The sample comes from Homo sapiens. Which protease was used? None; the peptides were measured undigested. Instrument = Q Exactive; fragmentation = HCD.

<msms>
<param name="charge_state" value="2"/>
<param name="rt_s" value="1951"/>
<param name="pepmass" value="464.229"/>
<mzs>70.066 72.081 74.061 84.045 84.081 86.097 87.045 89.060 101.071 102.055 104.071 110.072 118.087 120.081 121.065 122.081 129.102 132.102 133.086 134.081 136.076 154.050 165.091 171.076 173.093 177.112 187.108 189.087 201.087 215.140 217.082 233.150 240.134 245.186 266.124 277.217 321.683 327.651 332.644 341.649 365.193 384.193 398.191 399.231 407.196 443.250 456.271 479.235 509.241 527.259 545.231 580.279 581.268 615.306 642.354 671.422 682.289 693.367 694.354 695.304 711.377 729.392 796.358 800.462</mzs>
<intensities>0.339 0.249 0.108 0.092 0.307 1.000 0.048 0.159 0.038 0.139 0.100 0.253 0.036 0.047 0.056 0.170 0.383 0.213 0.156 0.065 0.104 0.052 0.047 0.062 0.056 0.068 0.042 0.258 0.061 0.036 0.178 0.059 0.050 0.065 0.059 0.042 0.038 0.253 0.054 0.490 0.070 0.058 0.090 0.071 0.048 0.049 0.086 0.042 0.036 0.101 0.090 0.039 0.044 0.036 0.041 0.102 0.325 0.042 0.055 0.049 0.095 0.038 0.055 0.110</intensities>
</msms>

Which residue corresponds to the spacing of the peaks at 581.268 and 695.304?
Gap 114.036: asparagine (N), residue mass 114.043.

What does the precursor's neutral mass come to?
First m/z − 1.00728, then × 2: 926.443 Da.

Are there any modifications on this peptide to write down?
No modifications to list.

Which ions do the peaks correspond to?
immonium V: 72.081
immonium T: 74.061
immonium E-H2O: 84.045
immonium L/I: 86.097
immonium E: 102.055
immonium H: 110.072
y1: 132.102
a2: 189.087
y2-H2O: 215.140
b2: 217.082
y2: 233.150
internal GAH: 266.124
internal GAHV: 365.193
b6: 581.268
y7-H2O: 693.367
y7-NH3: 694.354
b7: 695.304
y7: 711.377
b8: 796.358

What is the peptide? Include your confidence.
SEGAHVNTL
Estimated probability: 0.98
Other possibilities: -